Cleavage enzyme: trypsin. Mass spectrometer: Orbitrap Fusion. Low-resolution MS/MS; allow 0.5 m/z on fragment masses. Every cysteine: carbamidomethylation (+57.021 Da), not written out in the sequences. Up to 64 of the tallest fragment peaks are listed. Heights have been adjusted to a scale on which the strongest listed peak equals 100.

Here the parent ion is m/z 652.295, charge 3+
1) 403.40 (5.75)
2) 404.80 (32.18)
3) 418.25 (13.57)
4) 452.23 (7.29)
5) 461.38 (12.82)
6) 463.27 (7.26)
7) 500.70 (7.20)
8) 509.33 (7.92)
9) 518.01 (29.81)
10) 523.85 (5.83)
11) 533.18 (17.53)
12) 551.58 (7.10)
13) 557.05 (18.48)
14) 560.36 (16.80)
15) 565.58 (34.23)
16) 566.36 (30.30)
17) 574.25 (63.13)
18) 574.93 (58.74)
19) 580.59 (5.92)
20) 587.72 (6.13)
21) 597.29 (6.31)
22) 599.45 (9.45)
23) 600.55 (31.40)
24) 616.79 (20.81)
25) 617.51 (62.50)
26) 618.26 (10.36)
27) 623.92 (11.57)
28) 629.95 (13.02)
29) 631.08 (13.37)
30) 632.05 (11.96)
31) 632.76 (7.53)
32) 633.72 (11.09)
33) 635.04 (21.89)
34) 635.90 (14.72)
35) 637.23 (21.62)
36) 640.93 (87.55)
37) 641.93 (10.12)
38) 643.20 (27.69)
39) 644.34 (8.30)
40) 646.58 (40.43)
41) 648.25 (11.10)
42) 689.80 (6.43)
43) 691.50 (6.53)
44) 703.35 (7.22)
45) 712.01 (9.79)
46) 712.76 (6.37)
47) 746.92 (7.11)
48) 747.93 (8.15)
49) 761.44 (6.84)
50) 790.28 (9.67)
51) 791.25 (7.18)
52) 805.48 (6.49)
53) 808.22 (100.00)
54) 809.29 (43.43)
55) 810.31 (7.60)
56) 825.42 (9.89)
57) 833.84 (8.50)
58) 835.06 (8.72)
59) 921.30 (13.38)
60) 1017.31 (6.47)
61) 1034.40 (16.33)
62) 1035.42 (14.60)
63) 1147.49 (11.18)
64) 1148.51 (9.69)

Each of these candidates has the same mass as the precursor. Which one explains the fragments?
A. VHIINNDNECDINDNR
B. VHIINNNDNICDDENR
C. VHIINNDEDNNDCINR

Chosen: B (VHIINNNDNICDDENR).

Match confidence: secure
Fragment annotation: b7++ at 403.40 | y6++ at 404.80 | y3 at 418.25 | b4 at 463.27 | b9++ or y8++ at 518.01 | y4 at 533.18 | b5-NH3 at 560.36 | b10++ at 574.25 | y10++ at 632.76 | parent-H2O+++ at 646.58 | y5 at 648.25 | y11++ at 689.80 | b12++ at 712.01 | y12++ at 746.92 | y6-H2O at 790.28 | b7 at 805.48 | y6 at 808.22 | y6 M+1 at 809.29 | b14++ at 833.84 | y7 at 921.30 | b9 at 1034.40 | b10 at 1147.49 | b10 M+1 at 1148.51